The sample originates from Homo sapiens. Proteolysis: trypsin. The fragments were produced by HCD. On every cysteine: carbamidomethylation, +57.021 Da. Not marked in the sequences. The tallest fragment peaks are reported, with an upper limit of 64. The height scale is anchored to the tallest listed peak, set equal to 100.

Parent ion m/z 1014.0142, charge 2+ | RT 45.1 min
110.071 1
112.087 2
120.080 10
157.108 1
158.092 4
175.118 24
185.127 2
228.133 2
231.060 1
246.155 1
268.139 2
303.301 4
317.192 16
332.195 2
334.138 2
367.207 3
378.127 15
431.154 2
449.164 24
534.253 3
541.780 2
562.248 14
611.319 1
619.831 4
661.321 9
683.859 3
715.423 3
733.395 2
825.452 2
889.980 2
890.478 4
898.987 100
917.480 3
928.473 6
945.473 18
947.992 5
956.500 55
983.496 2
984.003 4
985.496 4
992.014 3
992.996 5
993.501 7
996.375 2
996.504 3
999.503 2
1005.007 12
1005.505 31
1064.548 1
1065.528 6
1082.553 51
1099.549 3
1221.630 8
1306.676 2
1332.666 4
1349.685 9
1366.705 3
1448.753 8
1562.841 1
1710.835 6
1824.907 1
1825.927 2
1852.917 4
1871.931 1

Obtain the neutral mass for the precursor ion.
With 1.00728 as the proton mass, (m/z − 1.00728) × 2 = 2026.014 Da.

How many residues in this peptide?
It has 19 residues.

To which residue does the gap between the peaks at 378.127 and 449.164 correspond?
The difference is 71.037, which corresponds to alanine (A), residue mass 71.037.

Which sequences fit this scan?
{"DDFALVQRPGPGLSQEAAR": "very high, 99%"}

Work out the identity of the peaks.
175.118 y1
246.155 y2
317.192 y3
928.473 y9
985.496 y10
1082.553 y11
541.780 y11(2+)
619.831 y12(2+)
733.395 y14(2+)
825.452 y16(2+)
898.987 y17(2+)
956.500 y18(2+)
231.060 b2
378.127 b3
449.164 b4
562.248 b5
661.321 b6
945.473 b8
1099.549 b10
1366.705 b13
683.859 b13(2+)
1710.835 b16
1852.917 b18
157.108 y1-H2O
158.092 y1-NH3
1064.548 y11-H2O
1065.528 y11-NH3
1221.630 y12-NH3
611.319 y12-NH3(2+)
1448.753 y14-NH3
889.980 y17-H2O(2+)
890.478 y17-NH3(2+)
947.992 y18-NH3(2+)
431.154 b4-H2O
1349.685 b13-NH3
534.253 a5
917.480 a8
1824.907 a18
1005.007 parent-H2O(2+)
1005.505 parent-NH3(2+)
185.127 int AL
228.133 int VQ
332.195 int FAL
334.138 int DFA
112.087 imm. R-NH3
120.080 imm. F

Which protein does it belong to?
Coiled-coil and C2 domain-containing protein 1A (CC2D1A, Q6P1N0), residues 556 to 574.

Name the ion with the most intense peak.
At m/z 898.987: y17(2+), corresponding to the last 17 residues (FALVQRPGPGLSQEAAR), charge 2+.